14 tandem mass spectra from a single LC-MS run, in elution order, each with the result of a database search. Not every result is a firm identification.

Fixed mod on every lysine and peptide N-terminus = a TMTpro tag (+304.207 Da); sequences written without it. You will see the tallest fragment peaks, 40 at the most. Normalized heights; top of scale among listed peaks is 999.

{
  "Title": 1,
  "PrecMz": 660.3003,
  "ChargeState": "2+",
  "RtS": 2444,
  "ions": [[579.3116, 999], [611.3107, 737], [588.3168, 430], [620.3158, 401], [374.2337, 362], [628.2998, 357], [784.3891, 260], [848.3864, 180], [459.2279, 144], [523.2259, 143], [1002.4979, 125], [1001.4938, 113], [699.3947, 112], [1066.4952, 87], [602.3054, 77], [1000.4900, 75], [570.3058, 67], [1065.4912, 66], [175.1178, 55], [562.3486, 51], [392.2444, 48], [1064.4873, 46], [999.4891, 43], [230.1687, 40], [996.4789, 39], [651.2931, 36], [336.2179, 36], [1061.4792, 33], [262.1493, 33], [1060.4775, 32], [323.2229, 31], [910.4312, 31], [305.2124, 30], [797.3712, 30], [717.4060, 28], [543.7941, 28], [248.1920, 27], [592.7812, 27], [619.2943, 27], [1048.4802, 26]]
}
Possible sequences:
1. S[+79.9663]PLDNM[+15.9949]SR | 0.75
Peak identities: 175.1178 (y1) | 262.1493 (y2) | 523.2259 (y4) | 848.3864 (y7) | 797.3712 (b4) | 459.2279 (y4-64) | 784.3891 (y7-64) | 699.3947 (b4-98) | 611.3107 (parent-98(2+)) | 628.2998 (parent-64(2+)) | 651.2931 (parent-18(2+)) | 305.2124 (tag ion)

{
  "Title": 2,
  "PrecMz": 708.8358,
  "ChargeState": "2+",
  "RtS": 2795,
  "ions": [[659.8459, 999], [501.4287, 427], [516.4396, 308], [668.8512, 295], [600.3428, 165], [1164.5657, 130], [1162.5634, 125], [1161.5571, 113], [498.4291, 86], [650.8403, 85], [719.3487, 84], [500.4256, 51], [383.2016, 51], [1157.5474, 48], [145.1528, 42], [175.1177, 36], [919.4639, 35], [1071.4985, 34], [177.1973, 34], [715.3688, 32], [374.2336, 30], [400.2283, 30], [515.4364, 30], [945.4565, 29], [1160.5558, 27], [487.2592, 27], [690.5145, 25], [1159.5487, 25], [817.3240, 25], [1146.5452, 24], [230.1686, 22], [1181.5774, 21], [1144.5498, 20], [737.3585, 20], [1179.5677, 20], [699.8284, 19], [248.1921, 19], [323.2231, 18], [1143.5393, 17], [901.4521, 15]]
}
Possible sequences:
1. S[+79.9663]TEDLSPQR | 0.99
Elemental formula: C49[13C]7H95N14[15N]2O24P
Peak identities: 175.1177 (y1) | 400.2283 (y3) | 487.2592 (y4) | 600.3428 (y5) | 715.3688 (y6) | 945.4565 (y8) | 817.3240 (b4) | 383.2016 (y3-17) | 719.3487 (b4-98) | 919.4639 (b6-98) | 659.8459 (parent-98(2+)) | 699.8284 (parent-18(2+))

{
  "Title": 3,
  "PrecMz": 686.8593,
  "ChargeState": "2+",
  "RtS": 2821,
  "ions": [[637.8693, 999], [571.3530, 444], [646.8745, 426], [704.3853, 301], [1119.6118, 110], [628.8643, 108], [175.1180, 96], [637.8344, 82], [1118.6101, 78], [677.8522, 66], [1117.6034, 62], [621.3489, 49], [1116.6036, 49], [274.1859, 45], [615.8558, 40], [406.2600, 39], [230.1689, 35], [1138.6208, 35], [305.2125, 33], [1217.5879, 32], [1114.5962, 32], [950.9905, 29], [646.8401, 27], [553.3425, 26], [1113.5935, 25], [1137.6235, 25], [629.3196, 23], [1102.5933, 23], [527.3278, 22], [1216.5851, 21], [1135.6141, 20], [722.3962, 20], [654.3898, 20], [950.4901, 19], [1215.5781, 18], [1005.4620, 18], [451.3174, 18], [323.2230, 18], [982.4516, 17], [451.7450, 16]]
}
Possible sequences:
1. TTNT[+79.9663]PTVVR | 0.98
Elemental formula: C49[13C]7H99N14[15N]2O21P
Peak identities: 175.1180 (y1) | 274.1859 (y2) | 571.3530 (y5) | 406.2600 (b1) | 621.3489 (b3) | 553.3425 (y5-18) | 654.3898 (y6-98) | 704.3853 (b4-98) | 982.4516 (b6-18) | 637.8693 (parent-98(2+)) | 677.8522 (parent-18(2+)) | 305.2125 (tag ion)

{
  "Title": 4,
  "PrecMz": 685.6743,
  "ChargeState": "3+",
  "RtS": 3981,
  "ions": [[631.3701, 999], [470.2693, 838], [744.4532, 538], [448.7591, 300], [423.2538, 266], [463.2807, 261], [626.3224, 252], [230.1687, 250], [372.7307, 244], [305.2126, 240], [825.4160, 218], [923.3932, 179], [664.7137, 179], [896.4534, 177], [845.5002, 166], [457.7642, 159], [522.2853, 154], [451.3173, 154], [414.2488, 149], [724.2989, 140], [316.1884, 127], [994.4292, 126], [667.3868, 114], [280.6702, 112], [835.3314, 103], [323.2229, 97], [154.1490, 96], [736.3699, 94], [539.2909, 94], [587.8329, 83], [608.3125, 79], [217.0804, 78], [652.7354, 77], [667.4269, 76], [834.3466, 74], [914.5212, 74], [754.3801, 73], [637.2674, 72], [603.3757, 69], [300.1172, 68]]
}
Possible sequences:
1. GTPALTSEAAQSS[+79.9663]PPTR | 0.98
Elemental formula: C77[13C]7H141N22[15N]2O33P
Peak identities: 470.2693 (y4) | 637.2674 (y5) | 724.2989 (y6) | 923.3932 (y8) | 994.4292 (y9) | 463.2807 (b2) | 631.3701 (b4) | 744.4532 (b5) | 845.5002 (b6) | 539.2909 (y5-98) | 626.3224 (y6-98) | 754.3801 (y7-98) | 834.3466 (y7-18) | 835.3314 (y7-17) | 825.4160 (y8-98) | 896.4534 (y9-98) | 914.5212 (b7-18) | 603.3757 (a4) | 217.0804 (int(SE)) | 305.2126 (tag ion)

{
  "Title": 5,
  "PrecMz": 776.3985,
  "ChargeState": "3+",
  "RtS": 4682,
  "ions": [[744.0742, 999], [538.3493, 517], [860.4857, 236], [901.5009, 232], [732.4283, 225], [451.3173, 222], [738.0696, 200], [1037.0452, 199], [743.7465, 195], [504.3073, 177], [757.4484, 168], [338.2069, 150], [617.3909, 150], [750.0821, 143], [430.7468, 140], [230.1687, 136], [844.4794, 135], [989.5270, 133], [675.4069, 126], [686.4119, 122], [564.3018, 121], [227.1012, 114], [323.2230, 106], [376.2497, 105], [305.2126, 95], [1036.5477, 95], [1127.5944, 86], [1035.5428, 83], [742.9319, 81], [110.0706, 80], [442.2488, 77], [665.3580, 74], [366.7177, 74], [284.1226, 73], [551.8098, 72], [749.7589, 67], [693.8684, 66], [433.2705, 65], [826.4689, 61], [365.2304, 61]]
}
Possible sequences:
1. AGAIS[+79.9663]ASGPELEGAGHSK | 0.65
2. AGAISAS[+79.9663]GPELEGAGHSK | 0.35
Peak identities (first sequence): 451.3173 (y1) | 538.3493 (y2) | 675.4069 (y3) | 338.2069 (y3(2+)) | 732.4283 (y4) | 366.7177 (y4(2+)) | 860.4857 (y6) | 430.7468 (y6(2+)) | 989.5270 (y7) | 551.8098 (y8(2+)) | 376.2497 (b1) | 433.2705 (b2) | 504.3073 (b3) | 617.3909 (b4) | 686.4119 (b5-98) | 757.4484 (b6-98) | 844.4794 (b7-98) | 901.5009 (b8-98) | 1127.5944 (b10-98) | 227.1012 (int(PE)) | 284.1226 (int(GPE)) | 110.0706 (imm(H)) | 305.2126 (tag ion)

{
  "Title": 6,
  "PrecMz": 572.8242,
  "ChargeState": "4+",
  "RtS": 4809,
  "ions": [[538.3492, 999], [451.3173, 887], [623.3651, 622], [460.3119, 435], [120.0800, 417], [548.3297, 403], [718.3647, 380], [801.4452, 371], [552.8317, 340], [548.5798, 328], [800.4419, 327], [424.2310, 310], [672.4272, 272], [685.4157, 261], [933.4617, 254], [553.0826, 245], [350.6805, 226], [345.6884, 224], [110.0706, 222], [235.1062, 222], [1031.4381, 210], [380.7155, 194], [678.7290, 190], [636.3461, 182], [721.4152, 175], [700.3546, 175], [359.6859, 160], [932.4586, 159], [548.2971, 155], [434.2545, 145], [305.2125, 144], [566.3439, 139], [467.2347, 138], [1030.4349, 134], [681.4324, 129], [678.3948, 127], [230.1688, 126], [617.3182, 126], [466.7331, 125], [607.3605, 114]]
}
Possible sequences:
1. LKS[+79.9663]PVLDSHGDK | 0.98
Elemental formula: C80[13C]21H170N19[15N]6O31P
Peak identities: 451.3173 (y1) | 566.3439 (y2) | 623.3651 (y3) | 380.7155 (y4(2+)) | 424.2310 (y5(2+)) | 636.3461 (y9(2+)) | 607.3605 (b5(2+)) | 721.4152 (b7(2+)) | 460.3119 (b3-98(2+)) | 672.4272 (b7-98(2+)) | 548.3297 (parent-98(4+)) | 110.0706 (imm(H)) | 305.2125 (tag ion) | 548.5798 (parent-98(4+) 13C)

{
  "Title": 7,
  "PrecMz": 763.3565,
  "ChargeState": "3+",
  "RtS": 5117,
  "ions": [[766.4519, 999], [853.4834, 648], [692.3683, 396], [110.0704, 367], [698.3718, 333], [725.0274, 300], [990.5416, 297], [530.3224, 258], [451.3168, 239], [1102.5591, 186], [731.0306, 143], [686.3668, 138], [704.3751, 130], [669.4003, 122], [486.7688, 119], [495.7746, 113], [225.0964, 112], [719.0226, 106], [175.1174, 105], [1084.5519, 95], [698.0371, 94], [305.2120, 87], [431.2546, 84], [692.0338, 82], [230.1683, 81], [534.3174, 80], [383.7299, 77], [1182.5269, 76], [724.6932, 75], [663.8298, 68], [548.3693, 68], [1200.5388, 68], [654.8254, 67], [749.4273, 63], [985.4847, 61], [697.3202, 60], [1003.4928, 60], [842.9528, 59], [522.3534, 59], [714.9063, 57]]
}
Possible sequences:
1. GS[+79.9663]VSSTS[+79.9663]EVHSPPNIGLR | 0.45
2. GS[+79.9663]VS[+79.9663]STSEVHSPPNIGLR | 0.20
3. GS[+79.9663]VSST[+79.9663]SEVHSPPNIGLR | 0.15
4. GS[+79.9663]VSS[+79.9663]TSEVHSPPNIGLR | 0.05
Peak identities (first sequence): 175.1174 (y1) | 669.4003 (y6) | 766.4519 (y7) | 383.7299 (y7(2+)) | 853.4834 (y8) | 990.5416 (y9) | 495.7746 (y9(2+)) | 749.4273 (y7-17) | 486.7688 (y9-18(2+)) | 431.2546 (b2-98) | 530.3224 (b3-98) | 697.3202 (b4-18) | 1200.5388 (b9-98) | 225.0964 (int(HS)) | 110.0704 (imm(H)) | 305.2120 (tag ion)

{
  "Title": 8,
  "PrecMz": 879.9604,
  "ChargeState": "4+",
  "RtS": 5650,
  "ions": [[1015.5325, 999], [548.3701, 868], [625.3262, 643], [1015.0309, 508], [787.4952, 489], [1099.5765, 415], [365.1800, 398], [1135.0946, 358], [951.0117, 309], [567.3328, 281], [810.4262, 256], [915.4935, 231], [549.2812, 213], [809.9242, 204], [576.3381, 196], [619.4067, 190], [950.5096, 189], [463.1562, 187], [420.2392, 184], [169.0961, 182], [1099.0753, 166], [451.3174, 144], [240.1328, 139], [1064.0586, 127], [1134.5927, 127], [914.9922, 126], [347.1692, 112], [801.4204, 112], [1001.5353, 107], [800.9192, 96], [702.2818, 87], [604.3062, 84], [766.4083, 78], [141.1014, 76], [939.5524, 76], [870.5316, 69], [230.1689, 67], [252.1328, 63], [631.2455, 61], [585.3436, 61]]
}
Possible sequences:
1. DEPPARPPAPAGASPLAEPAAPPST[+79.9663]PAAPK | 0.80
2. DEPPARPPAPAGASPLAEPAAPPS[+79.9663]TPAAPK | 0.10
Peak identities (first sequence): 451.3174 (y1) | 548.3701 (y2) | 619.4067 (y3) | 787.4952 (y5) | 625.3262 (y9(2+)) | 420.2392 (b1) | 549.2812 (b2) | 766.4083 (b13(2+)) | 809.9242 (b14(2+)) | 914.9922 (b16(2+)) | 950.5096 (b17(2+)) | 1015.0309 (b18(2+)) | 1099.0753 (b20(2+)) | 1134.5927 (b21(2+)) | 870.5316 (y6-98) | 576.3381 (y9-98(2+)) | 800.9192 (b14-18(2+)) | 141.1014 (int(PA-28)) | 169.0961 (int(PA)) | 240.1328 (int(APA)) | 463.1562 (int(PPST[+79.9663])) | 631.2455 (int(PPST[+79.9663]PA)) | 801.4204 (b14-18(2+) 13C) | 810.4262 (b14(2+) 13C) | 915.4935 (b16(2+) 13C) | 951.0117 (b17(2+) 13C) | 1015.5325 (b18(2+) 13C) | 1099.5765 (b20(2+) 13C)

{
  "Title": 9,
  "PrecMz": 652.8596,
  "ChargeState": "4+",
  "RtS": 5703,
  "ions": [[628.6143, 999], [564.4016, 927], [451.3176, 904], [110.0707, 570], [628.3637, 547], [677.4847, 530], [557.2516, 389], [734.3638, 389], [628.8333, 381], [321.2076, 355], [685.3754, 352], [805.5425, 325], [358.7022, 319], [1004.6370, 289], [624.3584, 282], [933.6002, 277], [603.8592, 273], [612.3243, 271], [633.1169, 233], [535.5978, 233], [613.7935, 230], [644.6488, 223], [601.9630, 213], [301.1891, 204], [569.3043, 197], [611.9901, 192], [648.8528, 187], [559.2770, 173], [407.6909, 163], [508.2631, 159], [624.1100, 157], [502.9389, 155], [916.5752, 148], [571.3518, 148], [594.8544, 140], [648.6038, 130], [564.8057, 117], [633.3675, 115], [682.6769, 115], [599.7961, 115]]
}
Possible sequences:
1. RAS[+79.9663]DGGANIQLHAQQLLK | 0.98
Elemental formula: C97[13C]14H189N30[15N]4O35P
Peak identities: 451.3176 (y1) | 564.4016 (y2) | 677.4847 (y3) | 805.5425 (y4) | 933.6002 (y5) | 1004.6370 (y6) | 571.3518 (y7(2+)) | 407.6909 (b4(2+)) | 557.2516 (b8(2+)) | 613.7935 (b9(2+)) | 734.3638 (b11(2+)) | 535.5978 (b12(3+)) | 559.2770 (b13(3+)) | 601.9630 (b14(3+)) | 644.6488 (b15(3+)) | 916.5752 (y5-17) | 301.1891 (b3-98(2+)) | 358.7022 (b4-98(2+)) | 508.2631 (b8-98(2+)) | 564.8057 (b9-98(2+)) | 628.8333 (b10-98(2+)) | 685.3754 (b11-98(2+)) | 628.3637 (parent-98(4+)) | 648.6038 (parent-17(4+)) | 110.0707 (imm(H)) | 628.6143 (parent-98(4+) 13C) | 648.8528 (parent-17(4+) 13C)

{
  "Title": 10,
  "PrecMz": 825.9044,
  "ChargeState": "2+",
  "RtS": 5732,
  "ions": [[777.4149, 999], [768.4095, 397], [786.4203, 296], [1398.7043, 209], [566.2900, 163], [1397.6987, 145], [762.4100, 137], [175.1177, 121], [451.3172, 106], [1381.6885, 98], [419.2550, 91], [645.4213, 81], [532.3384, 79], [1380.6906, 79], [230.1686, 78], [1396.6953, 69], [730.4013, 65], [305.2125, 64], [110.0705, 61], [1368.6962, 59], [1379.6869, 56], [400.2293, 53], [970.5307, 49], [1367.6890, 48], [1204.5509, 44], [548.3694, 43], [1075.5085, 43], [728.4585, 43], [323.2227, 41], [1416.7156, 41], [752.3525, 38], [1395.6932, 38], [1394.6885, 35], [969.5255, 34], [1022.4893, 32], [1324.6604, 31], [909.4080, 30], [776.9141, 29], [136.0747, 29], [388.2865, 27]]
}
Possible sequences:
1. NILS[+79.9663]SADYVER | 0.50
2. NILSS[+79.9663]ADYVER | 0.45
Peak identities (first sequence): 175.1177 (y1) | 566.2900 (y4) | 752.3525 (y6) | 419.2550 (b1) | 532.3384 (b2) | 645.4213 (b3) | 776.9141 (parent-98(2+)) | 136.0747 (imm(Y)) | 305.2125 (tag ion)

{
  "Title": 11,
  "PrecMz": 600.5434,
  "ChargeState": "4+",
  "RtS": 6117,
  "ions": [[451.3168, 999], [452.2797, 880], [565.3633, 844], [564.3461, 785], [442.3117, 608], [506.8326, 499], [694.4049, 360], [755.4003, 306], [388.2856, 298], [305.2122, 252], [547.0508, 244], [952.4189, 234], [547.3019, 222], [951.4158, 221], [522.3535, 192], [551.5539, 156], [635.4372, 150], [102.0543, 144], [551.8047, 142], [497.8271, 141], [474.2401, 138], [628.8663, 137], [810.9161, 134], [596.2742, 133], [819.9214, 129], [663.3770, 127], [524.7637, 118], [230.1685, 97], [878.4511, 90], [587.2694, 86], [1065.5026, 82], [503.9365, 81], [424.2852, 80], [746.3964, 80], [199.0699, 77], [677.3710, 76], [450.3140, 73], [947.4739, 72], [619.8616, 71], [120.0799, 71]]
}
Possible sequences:
1. FLES[+79.9663]DS[+79.9663]EDEKK | 0.95
Elemental formula: C80[13C]21H164N16[15N]6O39P2
Peak identities: 451.3168 (y1) | 442.3117 (y2(2+)) | 506.8326 (y3(2+)) | 564.3461 (y4(2+)) | 628.8663 (y5(2+)) | 452.2797 (b1) | 565.3633 (b2) | 694.4049 (b3) | 497.8271 (y3-18(2+)) | 619.8616 (y5-18(2+)) | 663.3770 (y6-98(2+)) | 878.4511 (b5-98) | 424.2852 (a1) | 677.3710 (int(DEK)) | 102.0543 (imm(E)) | 120.0799 (imm(F)) | 305.2122 (tag ion)

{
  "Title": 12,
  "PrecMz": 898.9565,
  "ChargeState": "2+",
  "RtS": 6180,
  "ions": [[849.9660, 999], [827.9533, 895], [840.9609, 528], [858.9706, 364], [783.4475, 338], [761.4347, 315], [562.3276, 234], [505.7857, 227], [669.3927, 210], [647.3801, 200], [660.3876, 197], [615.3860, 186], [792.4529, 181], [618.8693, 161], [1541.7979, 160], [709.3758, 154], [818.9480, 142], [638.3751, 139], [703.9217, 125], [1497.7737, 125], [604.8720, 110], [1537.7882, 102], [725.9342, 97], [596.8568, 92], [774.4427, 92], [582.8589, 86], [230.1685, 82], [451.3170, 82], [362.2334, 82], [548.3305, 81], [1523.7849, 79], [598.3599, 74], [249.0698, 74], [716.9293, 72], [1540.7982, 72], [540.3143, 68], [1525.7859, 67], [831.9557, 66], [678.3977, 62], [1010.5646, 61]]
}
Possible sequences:
1. GPRPQTS[+79.9663]LLTLDD | 0.80
2. GPRPQT[+79.9663]SLLTLDD | 0.20
Peak identities (first sequence): 249.0698 (y2) | 362.2334 (b1) | 615.3860 (b3) | 598.3599 (b3-17) | 1010.5646 (b7-98) | 505.7857 (b7-98(2+)) | 562.3276 (b8-98(2+)) | 618.8693 (b9-98(2+)) | 669.3927 (b10-98(2+)) | 709.3758 (b10-18(2+)) | 725.9342 (b11-98(2+)) | 783.4475 (b12-98(2+)) | 849.9660 (parent-98(2+))

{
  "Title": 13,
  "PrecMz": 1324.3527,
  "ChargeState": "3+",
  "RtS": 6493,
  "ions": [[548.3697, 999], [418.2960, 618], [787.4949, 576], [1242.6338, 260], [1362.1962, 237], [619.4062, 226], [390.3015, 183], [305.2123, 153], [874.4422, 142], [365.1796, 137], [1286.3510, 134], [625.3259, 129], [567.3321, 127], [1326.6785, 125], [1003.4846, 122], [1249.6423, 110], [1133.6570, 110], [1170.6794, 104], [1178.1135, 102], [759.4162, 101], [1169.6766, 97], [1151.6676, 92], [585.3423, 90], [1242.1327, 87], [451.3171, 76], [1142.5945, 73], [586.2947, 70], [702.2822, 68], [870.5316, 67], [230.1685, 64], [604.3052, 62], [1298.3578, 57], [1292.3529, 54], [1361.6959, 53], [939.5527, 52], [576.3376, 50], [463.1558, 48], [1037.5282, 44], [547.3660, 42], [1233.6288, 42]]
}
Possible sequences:
1. LPEDDEPPARPPAPAGASPLAEPAAPPST[+79.9663]PAAPK | 0.80
2. LPEDDEPPARPPAPAGASPLAEPAAPPS[+79.9663]TPAAPK | 0.10
Peak identities (first sequence): 451.3171 (y1) | 548.3697 (y2) | 619.4062 (y3) | 787.4949 (y5) | 1249.6423 (y9) | 625.3259 (y9(2+)) | 418.2960 (b1) | 759.4162 (b4) | 874.4422 (b5) | 1003.4846 (b6) | 1242.1327 (b22(2+)) | 1361.6959 (b25(2+)) | 870.5316 (y6-98) | 1037.5282 (y7-18) | 1151.6676 (y9-98) | 576.3376 (y9-98(2+)) | 1233.6288 (b22-17(2+)) | 390.3015 (a1) | 463.1558 (int(PPST[+79.9663])) | 305.2123 (tag ion)

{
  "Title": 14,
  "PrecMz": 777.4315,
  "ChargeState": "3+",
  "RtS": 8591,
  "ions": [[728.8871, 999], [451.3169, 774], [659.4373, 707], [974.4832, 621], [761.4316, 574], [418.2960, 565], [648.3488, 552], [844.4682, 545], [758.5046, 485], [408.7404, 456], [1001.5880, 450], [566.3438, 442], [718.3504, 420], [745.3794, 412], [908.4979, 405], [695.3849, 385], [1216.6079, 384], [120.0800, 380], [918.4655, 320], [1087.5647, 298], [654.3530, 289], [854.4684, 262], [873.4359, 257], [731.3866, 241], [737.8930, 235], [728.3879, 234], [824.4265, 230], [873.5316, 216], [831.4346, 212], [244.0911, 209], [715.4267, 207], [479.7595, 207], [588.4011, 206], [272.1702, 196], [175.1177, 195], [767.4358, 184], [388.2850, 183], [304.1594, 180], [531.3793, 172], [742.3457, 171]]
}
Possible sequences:
1. IIGAVDQIQ[+0.9840]LTQAQLEER | 0.99
Elemental formula: C95[13C]7H173N25[15N]2O34
Peak identities: 175.1177 (y1) | 304.1594 (y2) | 745.3794 (y6) | 873.4359 (y7) | 974.4832 (y8) | 1087.5647 (y9) | 1216.6079 (y10) | 418.2960 (b1) | 531.3793 (b2) | 588.4011 (b3) | 659.4373 (b4) | 758.5046 (b5) | 873.5316 (b6) | 1001.5880 (b7)

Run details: Recorded for this sample: fraction: 5. Enzymatic digestion was performed using trypsin. The method of fragmentation was HCD.